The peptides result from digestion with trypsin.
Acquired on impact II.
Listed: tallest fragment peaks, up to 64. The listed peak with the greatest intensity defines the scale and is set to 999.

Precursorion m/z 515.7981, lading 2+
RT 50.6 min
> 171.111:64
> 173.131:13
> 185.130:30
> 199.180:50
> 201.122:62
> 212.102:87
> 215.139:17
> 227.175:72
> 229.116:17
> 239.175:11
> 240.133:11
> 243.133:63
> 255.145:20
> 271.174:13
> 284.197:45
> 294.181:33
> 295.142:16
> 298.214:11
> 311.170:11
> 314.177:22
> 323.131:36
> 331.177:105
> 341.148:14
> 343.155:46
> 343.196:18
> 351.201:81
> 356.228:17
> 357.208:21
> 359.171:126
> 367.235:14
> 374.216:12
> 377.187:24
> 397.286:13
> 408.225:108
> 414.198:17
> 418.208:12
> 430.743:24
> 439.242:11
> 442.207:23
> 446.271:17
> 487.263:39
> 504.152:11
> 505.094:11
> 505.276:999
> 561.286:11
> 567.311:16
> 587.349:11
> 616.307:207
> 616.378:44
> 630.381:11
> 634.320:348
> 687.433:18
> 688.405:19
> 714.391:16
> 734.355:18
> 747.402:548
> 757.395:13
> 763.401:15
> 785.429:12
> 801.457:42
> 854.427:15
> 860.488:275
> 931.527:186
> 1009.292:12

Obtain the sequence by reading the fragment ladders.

The neutral mass is 1029.582 Da for the 2+ precursor at m/z 515.7981.

y series, read from the C-terminus, beginning at water plus a proton (19.018):
y2 294.181: +275.163 = a gap that fits F + K (order open)
y3 351.201: +57.020 = G
y4 408.225: +57.024 = G
y5 505.276: +97.051 = P
y6 634.320: +129.044 = E
y7 747.402: +113.082 = L/I
y8 860.488: +113.086 = L/I
y9 931.527: +71.039 = A
Gap from the last y ion to MH+: 99.06 = V

The b-ion series, read from the N-terminus, with a start of 1.007 (one proton):
b2 171.111: +170.104 = a gap that fits A + V, or G + L/I (order open)
b3 284.197: +113.086 = L/I
b4 397.286: +113.089 = L/I

Combined: VALLEPGG{275.163}. These steps give only the mass of each gap. Each L may be isoleucine.

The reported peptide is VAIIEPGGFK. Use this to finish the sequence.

The gap of 275.163 is FK, calculated 275.163.
Its calculated mass is 1029.586 Da, and the precursor gives 1029.582.

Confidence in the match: high
Peak annotations:
b2 171.111
internal AI 185.130
internal II-CO 199.180
internal PGG 212.102
internal IE-CO 215.139
internal II 227.175
internal IE 243.133
b3 284.197
y2 294.181
internal AII 298.214
internal EPGG 341.148
y3 351.201
internal PGGF 359.171
b4 397.286
y4 408.225
y8^2+ 430.743
y5 505.276
y6-H2O 616.307
y6 634.320
y7 747.402
y8 860.488
y9 931.527